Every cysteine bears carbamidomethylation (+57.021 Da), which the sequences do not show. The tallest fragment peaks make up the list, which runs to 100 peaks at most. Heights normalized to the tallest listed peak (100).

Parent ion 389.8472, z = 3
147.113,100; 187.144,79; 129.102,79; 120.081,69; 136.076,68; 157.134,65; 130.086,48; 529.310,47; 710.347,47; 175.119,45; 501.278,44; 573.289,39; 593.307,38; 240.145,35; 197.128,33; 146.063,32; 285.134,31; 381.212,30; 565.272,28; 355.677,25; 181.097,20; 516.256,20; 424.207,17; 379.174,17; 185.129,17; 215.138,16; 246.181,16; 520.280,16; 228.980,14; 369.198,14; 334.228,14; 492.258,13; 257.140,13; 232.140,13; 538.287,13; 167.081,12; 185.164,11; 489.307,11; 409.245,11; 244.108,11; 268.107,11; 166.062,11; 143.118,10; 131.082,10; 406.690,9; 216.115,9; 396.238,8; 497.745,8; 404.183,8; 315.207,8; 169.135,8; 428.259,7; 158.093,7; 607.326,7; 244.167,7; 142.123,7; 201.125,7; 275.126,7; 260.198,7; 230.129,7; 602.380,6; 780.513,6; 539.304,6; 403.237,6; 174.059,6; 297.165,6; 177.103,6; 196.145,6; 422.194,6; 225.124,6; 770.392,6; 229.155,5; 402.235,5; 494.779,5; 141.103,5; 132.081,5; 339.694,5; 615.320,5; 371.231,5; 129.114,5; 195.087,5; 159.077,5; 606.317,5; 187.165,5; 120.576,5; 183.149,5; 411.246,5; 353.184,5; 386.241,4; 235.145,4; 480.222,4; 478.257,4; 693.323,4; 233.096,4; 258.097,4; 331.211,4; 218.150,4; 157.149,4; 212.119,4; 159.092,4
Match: [Acetyl]-MFHHGFGHR
Est. probability: 0.99
Modified residues: acetylation on the N-terminus | Chemical formula: C53H70N18O11S | Observed mass: 1166.520 Da | Residues whose order the peaks leave open: G5-F6, G7-H8
Peak labels: 120.081 is imm. F | 129.114 is imm. R | 146.063 is a1 | 158.093 is y1-NH3 | 174.059 is b1 | 175.119 is y1 | 355.677 is y6²⁺ | 369.198 is y3 | 424.207 is y7²⁺ | 497.745 is y8²⁺ | 573.289 is y5 | 693.323 is y6-NH3 | 710.347 is y6

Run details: Sample details: organism: Metallosphaera javensis; material: whole cells; treatment: none (host monoculture). Digestion of the proteins employed trypsin. The spectra come from Orbitrap Exploris 480, and fragmentation was by HCD.